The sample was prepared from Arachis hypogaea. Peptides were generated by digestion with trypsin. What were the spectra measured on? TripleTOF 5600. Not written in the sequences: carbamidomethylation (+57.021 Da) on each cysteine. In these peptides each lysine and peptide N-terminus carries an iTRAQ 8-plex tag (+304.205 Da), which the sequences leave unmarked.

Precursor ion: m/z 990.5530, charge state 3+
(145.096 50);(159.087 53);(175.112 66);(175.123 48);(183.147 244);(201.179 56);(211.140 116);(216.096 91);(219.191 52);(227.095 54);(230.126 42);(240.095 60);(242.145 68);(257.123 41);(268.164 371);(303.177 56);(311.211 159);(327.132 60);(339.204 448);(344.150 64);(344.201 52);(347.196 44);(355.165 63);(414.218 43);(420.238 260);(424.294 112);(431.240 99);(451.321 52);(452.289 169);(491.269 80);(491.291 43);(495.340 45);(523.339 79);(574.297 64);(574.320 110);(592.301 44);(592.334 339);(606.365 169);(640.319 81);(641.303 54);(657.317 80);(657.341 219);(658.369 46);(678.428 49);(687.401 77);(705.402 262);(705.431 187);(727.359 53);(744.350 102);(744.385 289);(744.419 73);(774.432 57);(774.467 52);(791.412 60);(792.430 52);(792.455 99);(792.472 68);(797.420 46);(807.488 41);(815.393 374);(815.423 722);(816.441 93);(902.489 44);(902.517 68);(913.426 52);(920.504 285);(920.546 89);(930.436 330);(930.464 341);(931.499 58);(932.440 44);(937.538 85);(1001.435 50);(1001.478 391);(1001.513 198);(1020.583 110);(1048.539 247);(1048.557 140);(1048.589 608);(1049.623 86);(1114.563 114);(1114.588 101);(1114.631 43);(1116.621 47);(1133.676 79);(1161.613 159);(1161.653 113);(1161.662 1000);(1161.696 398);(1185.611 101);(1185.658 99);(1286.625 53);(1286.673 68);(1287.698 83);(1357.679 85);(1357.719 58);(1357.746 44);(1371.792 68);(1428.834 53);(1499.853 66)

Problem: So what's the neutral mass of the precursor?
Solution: It comes to 2968.637 Da, via (m/z − 1.00728) × 3.

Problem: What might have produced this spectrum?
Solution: DATISQQIPIGALATALAN(deam)ASPEQQR (confidence 0.99)

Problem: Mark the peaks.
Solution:
y(1)	175.123
y(2)	303.177
internal QIP	339.204
internal PEQ	355.165
y(3)-NH3	414.218
b(1)	420.238
y(3)	431.240
internal QIPI	452.289
b(2)	491.269
b(3)-H2O	574.320
b(3)	592.334
y(5)-NH3	640.319
y(5)	657.341
b(4)-H2O	687.401
b(4)	705.402
y(14)-NH3^2	727.359
y(6)	744.350
b(5)-H2O	774.432
y(16)-NH3^2	791.412
b(5)	792.430
y(7)	815.393
b(6)-H2O	902.489
b(6)	920.504
y(8)	930.436
y(9)	1001.478
b(7)	1048.557
y(10)	1114.563
b(8)	1161.653
y(11)	1185.611
y(12)	1286.625
y(13)	1357.679
b(10)	1371.792
b(11)	1428.834
b(12)	1499.853